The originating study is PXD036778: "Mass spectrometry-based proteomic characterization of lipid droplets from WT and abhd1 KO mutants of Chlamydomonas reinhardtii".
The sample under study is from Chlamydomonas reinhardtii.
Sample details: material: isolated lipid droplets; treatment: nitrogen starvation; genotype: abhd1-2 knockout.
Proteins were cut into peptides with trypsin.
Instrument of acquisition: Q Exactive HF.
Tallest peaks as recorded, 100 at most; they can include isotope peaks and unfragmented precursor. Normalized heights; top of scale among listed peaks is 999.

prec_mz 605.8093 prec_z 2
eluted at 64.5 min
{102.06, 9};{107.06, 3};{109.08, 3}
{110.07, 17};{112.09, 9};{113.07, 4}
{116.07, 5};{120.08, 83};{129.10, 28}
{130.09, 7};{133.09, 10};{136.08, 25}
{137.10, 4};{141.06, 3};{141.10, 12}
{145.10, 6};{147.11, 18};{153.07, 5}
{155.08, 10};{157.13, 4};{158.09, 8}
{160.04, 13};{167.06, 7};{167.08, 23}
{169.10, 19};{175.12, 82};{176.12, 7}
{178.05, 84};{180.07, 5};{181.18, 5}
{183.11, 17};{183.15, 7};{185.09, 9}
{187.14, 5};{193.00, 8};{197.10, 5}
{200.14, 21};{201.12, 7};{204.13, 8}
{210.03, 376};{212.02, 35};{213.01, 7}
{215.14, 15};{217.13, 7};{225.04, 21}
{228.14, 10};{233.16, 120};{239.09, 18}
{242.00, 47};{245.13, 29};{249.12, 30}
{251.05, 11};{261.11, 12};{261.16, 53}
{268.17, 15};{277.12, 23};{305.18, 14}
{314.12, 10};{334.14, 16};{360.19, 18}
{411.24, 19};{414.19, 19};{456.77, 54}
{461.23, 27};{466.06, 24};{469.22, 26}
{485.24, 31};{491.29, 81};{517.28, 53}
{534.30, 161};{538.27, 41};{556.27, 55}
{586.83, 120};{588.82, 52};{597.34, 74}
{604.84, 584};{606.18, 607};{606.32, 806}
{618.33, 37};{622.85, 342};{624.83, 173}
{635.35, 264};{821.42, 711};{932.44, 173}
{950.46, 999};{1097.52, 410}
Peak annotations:
mz,ion
175.12,y1 +R
534.30,y4 +PYV
635.35,y5 +T
821.42,y7 +GE
950.46,y8 +E
1097.52,y9 +F
261.16,b2 +IF
158.09,y1-NH3
517.28,y4-NH3
618.33,y5-NH3
932.44,y8-H2O
233.16,a2
249.12,internal FE-CO
277.12,internal FE
334.14,internal FEG
102.06,Imm-E
112.09,Imm-R-NH3
120.08,Imm-F
136.08,Imm-Y
176.12,y1 iso1
Sequence: IFEGETPYVR, very high, 99%
PTMs: none; Monoisotopic mass: 1209.6030 Da; Precursor mass error: +0.9 ppm; Cleavages seen: 6 of 9; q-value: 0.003; From protein: RING-type domain-containing protein (CHLRE_10g453350v5, A0A2K3DBC3); Species: Chlamydomonas reinhardtii; Neutral mass: 1209.604 Da